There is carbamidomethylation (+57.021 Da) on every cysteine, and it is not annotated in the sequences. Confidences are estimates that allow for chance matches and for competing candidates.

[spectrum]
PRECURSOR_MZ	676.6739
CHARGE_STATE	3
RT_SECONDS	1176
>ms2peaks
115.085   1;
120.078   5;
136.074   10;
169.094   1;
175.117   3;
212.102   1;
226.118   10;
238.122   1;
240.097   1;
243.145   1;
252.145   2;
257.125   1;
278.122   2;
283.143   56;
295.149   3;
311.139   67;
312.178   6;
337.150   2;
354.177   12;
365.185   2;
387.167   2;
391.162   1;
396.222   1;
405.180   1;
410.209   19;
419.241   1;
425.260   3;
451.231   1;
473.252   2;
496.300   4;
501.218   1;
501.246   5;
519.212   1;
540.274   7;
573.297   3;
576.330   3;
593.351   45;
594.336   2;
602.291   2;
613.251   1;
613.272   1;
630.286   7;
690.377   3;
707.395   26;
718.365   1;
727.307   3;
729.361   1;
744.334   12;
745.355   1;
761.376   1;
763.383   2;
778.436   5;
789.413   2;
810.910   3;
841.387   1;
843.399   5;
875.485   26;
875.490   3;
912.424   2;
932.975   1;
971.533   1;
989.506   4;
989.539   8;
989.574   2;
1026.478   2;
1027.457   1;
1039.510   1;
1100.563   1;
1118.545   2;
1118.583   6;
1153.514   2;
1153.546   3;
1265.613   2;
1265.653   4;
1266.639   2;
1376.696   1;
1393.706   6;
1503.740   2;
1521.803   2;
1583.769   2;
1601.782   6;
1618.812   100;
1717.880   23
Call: YFVPQQFENPANPAIHR
ID confidence: 99%
Close rivals: n/a
Elemental formula: C94H134N26O25 | Explained intensity: 89% | Observed mass: 2027.000 Da | Order not fixed by the main ion series: none
Identified fragments: {"y1": 175.117, "y2": 312.178, "y3": 425.260, "y4": 496.300, "y5": 593.351, "y6": 707.395, "y7": 778.436, "y8": 875.485, "y9": 989.539, "y10": 1118.583, "y11": 1265.653, "y12": 1393.706, "y13^2+": 761.376, "y14": 1618.812, "y14^3+": 540.274, "y15": 1717.880, "y15^3+": 573.297, "y16^2+": 932.975, "b2": 311.139, "b3": 410.209, "b6": 763.383, "b9": 1153.546, "y2-NH3": 295.149, "y5-NH3": 576.330, "y6-NH3": 690.377, "y10-H2O": 1100.563, "y12-NH3": 1376.696, "y13-H2O": 1503.740, "y14-NH3": 1601.782, "b6-H2O": 745.355, "a2": 283.143, "int. NP": 212.102, "int. PQ": 226.118, "int. QQ": 257.125, "int. PQQ": 354.177, "int. QFE-H2O": 387.167, "int. FEN": 391.162, "int. NPAI": 396.222, "int. QFE": 405.180, "int. PAIH": 419.241, "int. PANPA": 451.231, "int. PQQF": 501.246, "int. PQQFE": 630.286, "int. PQQFEN": 744.334, "imm. F": 120.078, "imm. Y": 136.074}

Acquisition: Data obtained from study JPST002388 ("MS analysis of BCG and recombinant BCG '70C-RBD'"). Sample details: organism: Mycobacterium bovis BCG; medium: Sauton medium; extract: SDS-PAGE gel band, in-gel trypsin digest. Proteins were digested with trypsin. Which instrument? TripleTOF 5600.